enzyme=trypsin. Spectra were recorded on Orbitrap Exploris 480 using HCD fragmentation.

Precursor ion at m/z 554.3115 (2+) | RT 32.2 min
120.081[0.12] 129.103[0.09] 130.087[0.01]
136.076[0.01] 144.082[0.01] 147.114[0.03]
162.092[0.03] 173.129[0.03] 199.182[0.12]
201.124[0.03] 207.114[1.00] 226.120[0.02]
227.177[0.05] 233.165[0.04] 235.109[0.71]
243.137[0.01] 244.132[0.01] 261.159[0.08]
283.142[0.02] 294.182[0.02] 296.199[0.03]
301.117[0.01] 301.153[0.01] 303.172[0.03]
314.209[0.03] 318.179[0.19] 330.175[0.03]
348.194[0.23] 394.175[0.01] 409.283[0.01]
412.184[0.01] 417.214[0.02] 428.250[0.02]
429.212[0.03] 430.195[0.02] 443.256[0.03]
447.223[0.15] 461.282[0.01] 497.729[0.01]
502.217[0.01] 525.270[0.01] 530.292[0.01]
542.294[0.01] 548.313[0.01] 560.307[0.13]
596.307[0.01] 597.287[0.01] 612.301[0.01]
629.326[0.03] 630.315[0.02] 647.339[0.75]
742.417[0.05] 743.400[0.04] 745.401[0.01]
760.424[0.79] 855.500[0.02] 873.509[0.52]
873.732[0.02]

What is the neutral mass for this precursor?
It comes to 1106.608 Da, via (m/z − 1.00728) × 2.

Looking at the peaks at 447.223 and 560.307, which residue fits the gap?
The gap comes to 113.084. The residue that fits is leucine or isoleucine (L/I), residue mass 113.084.

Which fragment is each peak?
147.11 y1 +K, 261.16 y2 +N, 318.18 y3 +G, 447.22 y4 +E, 560.31 y5 +L, 647.34 y6 +S, 760.42 y7 +L, 873.51 y8 +I, 235.11 b2 +SF, 348.19 b3 +I, 461.28 b4 +L, 548.31 b5 +S, 129.10 y1-H2O, 130.09 y1-NH3, 244.13 y2-NH3, 301.15 y3-NH3, 429.21 y4-H2O, 430.20 y4-NH3, 542.29 y5-H2O, 629.33 y6-H2O, 630.32 y6-NH3, 742.42 y7-H2O, 743.40 y7-NH3, 855.50 y8-H2O, 428.25 y8-H2O(2+), 207.11 a2, 173.13 int LS-CO, 199.18 int IL-CO, 201.12 int LS, 227.18 int IL, 243.14 int LE, 296.20 int ILS-H2O, 301.12 int EGN, 314.21 int ILS, 443.26 int LSLE, 120.08 imm F

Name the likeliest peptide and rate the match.
SFILSLEGNK (very strong)